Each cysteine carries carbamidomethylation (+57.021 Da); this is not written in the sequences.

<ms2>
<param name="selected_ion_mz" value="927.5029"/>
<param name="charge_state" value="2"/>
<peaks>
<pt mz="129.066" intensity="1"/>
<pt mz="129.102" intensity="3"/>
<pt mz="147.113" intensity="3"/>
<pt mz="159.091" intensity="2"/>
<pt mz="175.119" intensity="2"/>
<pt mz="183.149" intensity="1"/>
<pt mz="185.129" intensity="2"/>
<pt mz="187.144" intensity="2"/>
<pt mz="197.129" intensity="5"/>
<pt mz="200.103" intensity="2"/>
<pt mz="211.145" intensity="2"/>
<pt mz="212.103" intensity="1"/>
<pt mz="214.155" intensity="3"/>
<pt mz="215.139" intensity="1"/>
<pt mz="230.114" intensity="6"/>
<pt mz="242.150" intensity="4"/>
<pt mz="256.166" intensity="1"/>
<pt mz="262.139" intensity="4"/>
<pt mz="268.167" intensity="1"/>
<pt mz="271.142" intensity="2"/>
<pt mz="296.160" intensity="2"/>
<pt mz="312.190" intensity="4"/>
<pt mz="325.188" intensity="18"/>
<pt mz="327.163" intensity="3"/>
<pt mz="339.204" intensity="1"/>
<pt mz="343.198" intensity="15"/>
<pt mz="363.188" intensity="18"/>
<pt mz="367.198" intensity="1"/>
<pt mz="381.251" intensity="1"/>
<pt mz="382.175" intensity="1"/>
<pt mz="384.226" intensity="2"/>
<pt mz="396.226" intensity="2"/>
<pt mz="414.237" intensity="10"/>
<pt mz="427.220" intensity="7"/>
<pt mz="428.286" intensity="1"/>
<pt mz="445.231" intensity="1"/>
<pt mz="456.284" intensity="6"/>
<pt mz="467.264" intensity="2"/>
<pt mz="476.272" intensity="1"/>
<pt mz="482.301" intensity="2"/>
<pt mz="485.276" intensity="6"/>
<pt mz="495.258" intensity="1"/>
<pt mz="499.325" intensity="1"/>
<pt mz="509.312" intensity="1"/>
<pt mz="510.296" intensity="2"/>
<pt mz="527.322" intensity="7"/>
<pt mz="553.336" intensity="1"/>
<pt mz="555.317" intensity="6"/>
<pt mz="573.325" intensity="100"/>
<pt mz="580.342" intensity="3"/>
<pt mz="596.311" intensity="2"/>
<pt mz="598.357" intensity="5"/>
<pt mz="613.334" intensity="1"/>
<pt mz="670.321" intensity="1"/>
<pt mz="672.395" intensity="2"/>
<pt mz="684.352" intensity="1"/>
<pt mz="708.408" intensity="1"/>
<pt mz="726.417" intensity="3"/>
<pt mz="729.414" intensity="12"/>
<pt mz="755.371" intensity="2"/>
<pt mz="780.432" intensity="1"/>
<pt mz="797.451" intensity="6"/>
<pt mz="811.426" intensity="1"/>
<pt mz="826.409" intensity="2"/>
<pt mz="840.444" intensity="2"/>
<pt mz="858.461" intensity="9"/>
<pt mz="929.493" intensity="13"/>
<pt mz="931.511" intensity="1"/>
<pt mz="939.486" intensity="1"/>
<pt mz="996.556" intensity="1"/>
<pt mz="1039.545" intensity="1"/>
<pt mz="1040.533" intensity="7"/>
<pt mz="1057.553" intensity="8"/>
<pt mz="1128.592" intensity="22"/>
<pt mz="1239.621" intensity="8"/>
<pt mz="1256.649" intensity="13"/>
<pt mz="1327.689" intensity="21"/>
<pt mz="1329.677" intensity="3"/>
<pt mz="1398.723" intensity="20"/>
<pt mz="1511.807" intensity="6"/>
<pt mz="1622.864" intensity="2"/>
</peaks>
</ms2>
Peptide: ITQLAAQAQAEGVPITDK
Posterior probability: 0.99
Close rivals: none
Elemental formula: C80H136N22O28
Calculated monoisotopic mass: 1852.9894 Da
Error: +1.0 ppm
Matched intensity: 90%
Bond coverage: 16 of 17
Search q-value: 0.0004
From protein: Chemotaxis protein CheV (HWQ14_12155, A0A7H8UFL8)
Residues: 226-243
Protein's organism: Enterobacter cloacae
Residues whose order the peaks leave open: I1-T2
Fragment matches:
y5 573.325
y11 1128.592
y13 1327.689
y14 1398.723
y3 363.188
b3-H2O 325.188
b3 343.198
y9 929.493
y12 1256.649
y7 729.414
internal TQLA 414.237
y8 858.461
y10 1057.553
y12-NH3 1239.621
y10-NH3 1040.533
internal PITD 427.220
b5 527.322
internal TQ 230.114
b4 456.284
y15 1511.807
y5-H2O 555.317
b8 797.451
b2-H2O 197.129
b6 598.357
internal PIT 312.190
y2 262.139
internal QL 242.150
b7 726.417
b6-H2O 580.342
y1 147.113
y1-H2O 129.102
internal QL-CO 214.155
internal AQ 200.103
y6 672.395
internal LA 185.129
internal AAQ 271.142
y8-H2O 840.444
internal QLAA 384.226
internal PI 211.145
b5-NH3 510.296
a2 187.144
internal PI-CO 183.149
y10-H2O 1039.545
b5-H2O 509.312
a5 499.325
y4 476.272
y16-H2O 2+ 811.426
b10 996.556
a4 428.286
internal LAA 256.166
b2 215.139
internal TQ-H2O 212.103
b8-NH3 780.432
b7-H2O 708.408

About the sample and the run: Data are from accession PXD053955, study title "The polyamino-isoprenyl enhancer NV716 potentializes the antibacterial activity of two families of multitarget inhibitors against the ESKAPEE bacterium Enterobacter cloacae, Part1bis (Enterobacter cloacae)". The analysed material came from Enterobacter cloacae. Sample conditions: strain: ATCC 23355; material: cell lysate; extract: streptavidin enrichment of click-labelled proteins. Digestion protease: trypsin. The spectra were recorded on Q Exactive Plus. Multiply charged fragments may be listed at their singly charged m/z, since the data were charge-deconvoluted.